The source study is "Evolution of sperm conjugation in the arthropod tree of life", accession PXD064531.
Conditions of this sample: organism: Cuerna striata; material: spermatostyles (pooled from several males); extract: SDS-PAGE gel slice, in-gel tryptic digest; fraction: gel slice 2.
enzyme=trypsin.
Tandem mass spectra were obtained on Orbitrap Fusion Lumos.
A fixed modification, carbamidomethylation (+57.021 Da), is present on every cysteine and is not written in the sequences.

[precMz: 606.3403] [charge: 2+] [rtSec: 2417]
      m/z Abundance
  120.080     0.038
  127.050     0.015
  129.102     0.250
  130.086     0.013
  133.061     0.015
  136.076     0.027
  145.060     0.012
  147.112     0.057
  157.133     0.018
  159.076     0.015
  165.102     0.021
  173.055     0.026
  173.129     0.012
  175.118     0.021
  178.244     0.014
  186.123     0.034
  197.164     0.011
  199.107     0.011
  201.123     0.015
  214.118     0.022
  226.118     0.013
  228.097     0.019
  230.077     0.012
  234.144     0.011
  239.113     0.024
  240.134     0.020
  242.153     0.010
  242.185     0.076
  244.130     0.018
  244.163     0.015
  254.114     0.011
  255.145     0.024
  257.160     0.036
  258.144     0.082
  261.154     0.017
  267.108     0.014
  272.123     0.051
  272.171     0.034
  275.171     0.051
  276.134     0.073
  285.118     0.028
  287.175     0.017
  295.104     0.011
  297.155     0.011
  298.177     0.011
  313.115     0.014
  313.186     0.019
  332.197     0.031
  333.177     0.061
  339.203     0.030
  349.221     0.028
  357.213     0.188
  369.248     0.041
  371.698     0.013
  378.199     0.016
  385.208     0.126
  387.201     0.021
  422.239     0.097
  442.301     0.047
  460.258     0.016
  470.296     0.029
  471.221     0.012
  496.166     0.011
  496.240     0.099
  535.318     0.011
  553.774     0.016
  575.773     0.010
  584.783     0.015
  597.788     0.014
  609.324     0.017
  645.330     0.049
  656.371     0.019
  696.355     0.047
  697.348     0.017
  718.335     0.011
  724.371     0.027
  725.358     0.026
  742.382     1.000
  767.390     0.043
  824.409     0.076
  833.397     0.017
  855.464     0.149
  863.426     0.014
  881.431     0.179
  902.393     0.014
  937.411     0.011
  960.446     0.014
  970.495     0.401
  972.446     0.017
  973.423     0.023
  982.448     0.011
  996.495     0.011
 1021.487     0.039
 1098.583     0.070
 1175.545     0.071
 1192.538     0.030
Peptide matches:
#1 LKDIPTSANPR [0.99]
PTMs: none | Formula: C52H90N16O17 | Share of listed intensity explained: 49% | Cleavages seen: 7 of 10 | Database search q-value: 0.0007 | Order not shown by the fragments: T6-N9
Fragment matches: 175.118 is y1, 272.171 is y2, 645.330 is y6, 742.382 is y7, 371.698 is y7²⁺, 855.464 is y8, 970.495 is y9, 1098.583 is y10, 242.185 is b2, 357.213 is b3, 470.296 is b4, 255.145 is y2-NH3, 724.371 is y7-H2O, 725.358 is y7-NH3, 339.203 is b3-H2O, 275.171 is b5-H2O²⁺, 442.301 is a4, 159.076 is int(SA), 199.107 is int(PT), 244.130 is int(KD), 471.221 is int(PTSAN)
Probably co-isolated: GDGTGGASIYGEK (2+, m/z 606.28): 147.112 is y1, 173.055 is b2, 230.077 is b3, 333.177 is y3, 496.240 is y4, 609.324 is y5, 696.355 is y6, 767.390 is y7, 824.409 is y8, 881.431 is y9